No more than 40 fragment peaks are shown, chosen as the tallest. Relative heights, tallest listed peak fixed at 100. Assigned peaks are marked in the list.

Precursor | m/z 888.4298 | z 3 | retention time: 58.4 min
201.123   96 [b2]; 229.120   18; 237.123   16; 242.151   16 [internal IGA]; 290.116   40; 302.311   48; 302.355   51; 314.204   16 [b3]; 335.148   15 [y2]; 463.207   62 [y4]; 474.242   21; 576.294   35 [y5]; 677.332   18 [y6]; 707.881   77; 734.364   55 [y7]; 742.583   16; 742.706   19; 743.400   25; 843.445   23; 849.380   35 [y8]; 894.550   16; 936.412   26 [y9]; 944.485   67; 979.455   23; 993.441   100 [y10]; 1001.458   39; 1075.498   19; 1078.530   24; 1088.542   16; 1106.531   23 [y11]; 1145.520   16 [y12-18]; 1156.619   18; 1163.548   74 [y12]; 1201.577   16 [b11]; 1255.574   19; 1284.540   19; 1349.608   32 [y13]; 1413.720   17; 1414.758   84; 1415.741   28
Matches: {"SLLPEGTTEC[Carbamidomethyl]ILWGLGSDGTIGAC[Carbamidomethyl]R": "99%"}
Mods: carbamidomethylation on C10 and carbamidomethylation on C24 | Precursor error: -2.1 ppm | Intensity explained: 46% | Backbone bonds with an ion: 14 of 24 | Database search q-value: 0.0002 | Neutral mass: 2662.268 Da

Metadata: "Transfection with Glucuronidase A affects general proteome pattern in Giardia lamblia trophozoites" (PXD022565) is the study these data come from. Sample species: Giardia duodenalis assemblage B. The study tests how stable transfection with a plasmid expressing a foreign gene (E. coli glucuronidase A, GusA, with a puromycin resistance marker) changes the whole proteome of Giardia lamblia WBC6 trophozoites. Untransfected and GusA-transfected trophozoites were compared by label-free shotgun proteomics with three biological replicates each and three repeat injections. Peptides were produced with trypsin as the protease. Which instrument and fragmentation? Q Exactive HF and HCD.